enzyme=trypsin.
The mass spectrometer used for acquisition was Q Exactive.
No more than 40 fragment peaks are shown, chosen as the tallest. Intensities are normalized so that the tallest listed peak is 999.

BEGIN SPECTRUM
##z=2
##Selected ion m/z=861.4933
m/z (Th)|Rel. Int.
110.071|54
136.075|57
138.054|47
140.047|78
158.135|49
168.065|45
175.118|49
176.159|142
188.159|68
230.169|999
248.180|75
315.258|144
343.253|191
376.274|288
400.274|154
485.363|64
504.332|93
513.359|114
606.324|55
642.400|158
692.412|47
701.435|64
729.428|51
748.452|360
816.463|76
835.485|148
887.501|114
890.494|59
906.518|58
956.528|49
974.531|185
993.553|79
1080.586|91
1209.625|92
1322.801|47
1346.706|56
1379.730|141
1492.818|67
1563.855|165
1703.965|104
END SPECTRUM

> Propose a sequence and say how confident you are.
[TMT6plex]-IGIESSASPFQK[TMT6plex] (prob. 99%)

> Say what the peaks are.
230.17: tag ion
315.26: a1
343.25: b1
376.27: y1
400.27: b2
485.36: a3
504.33: y2
513.36: b3
642.40: b4
701.44: a5
729.43: b5
748.45: y4
816.46: b6
835.49: y5
887.50: b7
906.52: y6
956.53: b8-H2O
974.53: b8
993.55: y7
1080.59: y8
1209.63: y9
1346.71: b11
1379.73: y11